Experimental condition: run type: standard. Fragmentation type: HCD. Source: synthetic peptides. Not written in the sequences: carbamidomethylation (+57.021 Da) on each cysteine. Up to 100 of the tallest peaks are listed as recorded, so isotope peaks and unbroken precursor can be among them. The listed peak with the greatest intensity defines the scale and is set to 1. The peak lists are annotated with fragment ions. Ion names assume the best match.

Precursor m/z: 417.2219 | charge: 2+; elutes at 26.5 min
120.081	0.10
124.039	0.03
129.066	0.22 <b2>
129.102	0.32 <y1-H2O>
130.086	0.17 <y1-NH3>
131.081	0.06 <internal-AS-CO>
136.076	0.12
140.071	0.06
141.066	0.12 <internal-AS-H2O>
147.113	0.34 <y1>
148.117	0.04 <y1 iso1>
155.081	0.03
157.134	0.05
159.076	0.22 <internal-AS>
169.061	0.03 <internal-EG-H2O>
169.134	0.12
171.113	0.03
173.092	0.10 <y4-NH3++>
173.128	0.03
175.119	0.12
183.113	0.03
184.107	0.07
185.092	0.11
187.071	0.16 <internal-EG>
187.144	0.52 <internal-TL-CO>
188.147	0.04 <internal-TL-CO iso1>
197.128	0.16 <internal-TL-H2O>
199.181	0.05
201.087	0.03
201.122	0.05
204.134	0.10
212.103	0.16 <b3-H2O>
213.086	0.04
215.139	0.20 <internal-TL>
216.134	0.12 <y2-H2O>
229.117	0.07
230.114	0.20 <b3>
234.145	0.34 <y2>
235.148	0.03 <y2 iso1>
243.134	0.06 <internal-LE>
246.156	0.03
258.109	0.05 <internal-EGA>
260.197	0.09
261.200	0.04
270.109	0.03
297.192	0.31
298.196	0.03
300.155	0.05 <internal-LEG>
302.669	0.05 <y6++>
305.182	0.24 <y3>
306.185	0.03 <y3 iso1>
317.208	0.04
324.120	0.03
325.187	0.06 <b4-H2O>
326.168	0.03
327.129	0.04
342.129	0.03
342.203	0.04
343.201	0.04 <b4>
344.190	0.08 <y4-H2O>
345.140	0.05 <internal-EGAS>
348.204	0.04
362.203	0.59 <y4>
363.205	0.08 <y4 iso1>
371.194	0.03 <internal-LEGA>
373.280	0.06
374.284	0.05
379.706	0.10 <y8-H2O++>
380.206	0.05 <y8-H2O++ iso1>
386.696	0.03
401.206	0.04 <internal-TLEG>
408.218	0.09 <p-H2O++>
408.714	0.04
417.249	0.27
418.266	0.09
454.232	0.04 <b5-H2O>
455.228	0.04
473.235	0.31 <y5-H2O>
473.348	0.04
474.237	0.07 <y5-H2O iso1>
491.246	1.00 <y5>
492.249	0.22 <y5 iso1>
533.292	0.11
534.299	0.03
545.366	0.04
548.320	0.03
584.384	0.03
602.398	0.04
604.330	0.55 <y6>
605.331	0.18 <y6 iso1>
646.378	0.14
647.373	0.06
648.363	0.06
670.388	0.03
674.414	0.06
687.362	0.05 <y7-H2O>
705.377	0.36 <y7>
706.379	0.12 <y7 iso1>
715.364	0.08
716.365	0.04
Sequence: GATLEGASK (confidence 99%)
Modified residues: none; Chemical formula: C34H60N10O14; Calculated mass: 832.4290 Da; Bonds covered: 7 of 8; Measured neutral mass: 832.429 Da